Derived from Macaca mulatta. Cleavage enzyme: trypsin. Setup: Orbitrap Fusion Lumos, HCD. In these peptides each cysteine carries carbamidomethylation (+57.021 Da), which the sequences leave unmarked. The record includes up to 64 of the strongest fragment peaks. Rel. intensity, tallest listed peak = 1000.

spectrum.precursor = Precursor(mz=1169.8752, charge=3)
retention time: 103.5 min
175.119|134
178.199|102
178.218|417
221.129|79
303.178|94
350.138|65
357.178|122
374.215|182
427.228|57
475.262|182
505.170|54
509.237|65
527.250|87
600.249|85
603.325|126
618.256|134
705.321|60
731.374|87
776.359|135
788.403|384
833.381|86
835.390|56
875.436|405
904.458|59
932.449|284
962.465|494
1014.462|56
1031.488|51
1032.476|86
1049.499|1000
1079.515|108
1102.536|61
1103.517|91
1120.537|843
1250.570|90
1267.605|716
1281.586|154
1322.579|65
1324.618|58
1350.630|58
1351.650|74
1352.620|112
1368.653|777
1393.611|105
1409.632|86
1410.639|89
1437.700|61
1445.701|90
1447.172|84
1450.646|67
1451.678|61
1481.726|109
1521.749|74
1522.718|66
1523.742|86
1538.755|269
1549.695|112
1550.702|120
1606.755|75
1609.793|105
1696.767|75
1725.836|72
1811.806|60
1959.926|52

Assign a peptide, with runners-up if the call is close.
ADIGCTPGSGKDYAGVFSDAGLTFASSSGQQTAQR
Estimated confidence: 0.99

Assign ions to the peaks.
y1 (175.119), y2 (303.178), int DYA (350.138), b4 (357.178), y3 (374.215), int PGSGK (427.228), y4 (475.262), b6-H2O (600.249), y5 (603.325), b6 (618.256), y6 (731.374), y7 (788.403), y8 (875.436), y9 (962.465), y10-H2O (1031.488), y10-NH3 (1032.476), y10 (1049.499), y11-H2O (1102.536), y11-NH3 (1103.517), y11 (1120.537), y12-NH3 (1250.570), y12 (1267.605), b13 (1322.579), y13-H2O (1350.630), y13 (1368.653), b14 (1393.611), y29^2 (1445.701), y14 (1481.726), y15 (1538.755), b16 (1549.695), b16 iso1 (1550.702), y16 (1609.793), b17 (1696.767)

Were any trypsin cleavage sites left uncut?
1 in total, after K11.